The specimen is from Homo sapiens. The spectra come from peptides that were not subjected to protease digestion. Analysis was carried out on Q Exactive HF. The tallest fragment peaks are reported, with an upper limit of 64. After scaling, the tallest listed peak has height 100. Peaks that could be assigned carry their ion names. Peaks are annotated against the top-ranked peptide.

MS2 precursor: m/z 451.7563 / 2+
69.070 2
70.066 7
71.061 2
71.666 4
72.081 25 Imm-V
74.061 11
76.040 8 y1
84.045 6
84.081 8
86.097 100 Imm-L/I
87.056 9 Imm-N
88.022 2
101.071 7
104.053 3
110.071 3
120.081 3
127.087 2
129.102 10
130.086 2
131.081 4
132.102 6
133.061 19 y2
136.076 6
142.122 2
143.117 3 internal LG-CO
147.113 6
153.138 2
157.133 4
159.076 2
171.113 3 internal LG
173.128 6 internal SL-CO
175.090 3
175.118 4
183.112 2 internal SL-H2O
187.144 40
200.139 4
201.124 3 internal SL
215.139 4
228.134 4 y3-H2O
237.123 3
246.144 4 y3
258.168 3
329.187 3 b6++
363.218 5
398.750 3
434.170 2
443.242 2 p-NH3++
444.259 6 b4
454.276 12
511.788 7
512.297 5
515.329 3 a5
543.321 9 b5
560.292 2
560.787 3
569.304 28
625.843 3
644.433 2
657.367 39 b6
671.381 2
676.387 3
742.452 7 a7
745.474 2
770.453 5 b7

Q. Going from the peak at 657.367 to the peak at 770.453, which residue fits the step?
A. Between the peaks lies a gap of 113.086, matching leucine or isoleucine (L/I), for which the residue mass is 113.084.

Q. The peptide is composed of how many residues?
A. It has 9 residues.

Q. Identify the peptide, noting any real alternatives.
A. SRSLVNLGG
Certainty: very likely

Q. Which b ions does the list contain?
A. b4, b5, b6 and b7.

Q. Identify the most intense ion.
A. m/z 86.097 corresponds to Imm-L/I, i.e. the immonium ion of leucine or isoleucine.

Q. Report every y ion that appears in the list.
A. y1, y2 and y3.